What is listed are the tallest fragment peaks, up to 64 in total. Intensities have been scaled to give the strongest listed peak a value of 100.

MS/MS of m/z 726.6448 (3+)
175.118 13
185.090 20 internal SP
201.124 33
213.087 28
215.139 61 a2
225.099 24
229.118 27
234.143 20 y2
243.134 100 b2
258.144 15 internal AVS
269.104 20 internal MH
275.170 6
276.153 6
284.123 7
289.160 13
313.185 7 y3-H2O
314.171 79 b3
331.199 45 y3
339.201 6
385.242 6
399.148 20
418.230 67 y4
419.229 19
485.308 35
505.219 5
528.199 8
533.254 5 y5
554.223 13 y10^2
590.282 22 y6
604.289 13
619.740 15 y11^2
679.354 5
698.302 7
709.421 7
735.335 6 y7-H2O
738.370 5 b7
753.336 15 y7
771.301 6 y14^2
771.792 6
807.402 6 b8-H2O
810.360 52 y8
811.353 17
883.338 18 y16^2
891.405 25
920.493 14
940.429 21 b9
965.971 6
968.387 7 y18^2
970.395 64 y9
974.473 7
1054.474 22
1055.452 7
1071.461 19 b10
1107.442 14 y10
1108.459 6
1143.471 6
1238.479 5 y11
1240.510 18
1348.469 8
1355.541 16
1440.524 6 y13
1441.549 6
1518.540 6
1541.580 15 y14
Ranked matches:
1) LEAVSHTSDMHC[Carbamidomethyl]GYGDSPSK | almost certain
Intensity explained: 62%; Cleavages seen: 15 of 19; Source protein: Adenylyl cyclase-associated protein 1 (Cap1, P40124); Species: Mus musculus

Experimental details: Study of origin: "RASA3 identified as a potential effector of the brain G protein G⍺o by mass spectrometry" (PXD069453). Source species: Mus musculus. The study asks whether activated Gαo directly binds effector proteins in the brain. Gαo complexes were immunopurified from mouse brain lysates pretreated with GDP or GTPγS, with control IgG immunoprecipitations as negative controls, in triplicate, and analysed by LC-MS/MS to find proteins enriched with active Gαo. Experimental condition: material: whole brain lysate immunoprecipitate; treatment: anti-Gαo IP, GTPγS; dose: 100 µM nucleotide; extract: gel plug in-gel tryptic digest. Cleavage enzyme: trypsin. Mass spectrometer: Q Exactive Plus.